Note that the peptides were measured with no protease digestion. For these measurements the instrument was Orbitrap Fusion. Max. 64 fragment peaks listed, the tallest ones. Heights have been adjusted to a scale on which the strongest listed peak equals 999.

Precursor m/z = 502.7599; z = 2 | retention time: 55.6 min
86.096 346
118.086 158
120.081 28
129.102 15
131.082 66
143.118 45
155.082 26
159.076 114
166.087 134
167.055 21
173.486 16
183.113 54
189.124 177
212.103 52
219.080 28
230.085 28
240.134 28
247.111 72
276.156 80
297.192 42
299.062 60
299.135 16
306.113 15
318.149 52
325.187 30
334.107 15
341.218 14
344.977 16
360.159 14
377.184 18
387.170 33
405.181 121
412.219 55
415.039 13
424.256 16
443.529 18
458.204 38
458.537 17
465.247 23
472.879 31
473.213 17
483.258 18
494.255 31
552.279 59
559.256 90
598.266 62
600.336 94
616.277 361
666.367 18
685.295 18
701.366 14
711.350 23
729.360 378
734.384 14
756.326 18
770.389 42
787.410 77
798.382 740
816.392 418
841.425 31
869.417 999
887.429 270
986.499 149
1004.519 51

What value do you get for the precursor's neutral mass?
(m/z − 1.00728) × 2 = 1003.505 Da.

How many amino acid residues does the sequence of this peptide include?
The peptide has 11 residues.

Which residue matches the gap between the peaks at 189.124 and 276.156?
A difference of 87.032 is observed; it matches serine (S), residue mass 87.032.

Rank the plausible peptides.
VM[Oxidation]ASPGGLSAV, firm, 99%

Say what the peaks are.
mz,ion
86.096,imm. L/I
118.086,y1
131.082,int. AS-CO
155.082,int. PG
159.076,int. AS
183.113,b2-CH4SO
189.124,y2
212.103,int. PGG
219.080,int. M[Oxidation]A
247.111,b2
276.156,y3
299.135,int. SPGG
306.113,int. M[Oxidation]AS
318.149,b3
325.187,int. PGGL
377.184,a4
387.170,b4-H2O
405.181,b4
412.219,int. PGGLS
483.258,int. PGGLSA
552.279,b7-CH4SO
559.256,b6
598.266,b7-H2O
600.336,y7
616.277,b7
701.366,a8
711.350,b8-H2O
729.360,b8
798.382,b9-H2O
816.392,b9
869.417,b10-H2O
887.429,b10

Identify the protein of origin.
Anillin (ANLN, Q9NQW6), residues 924 to 934.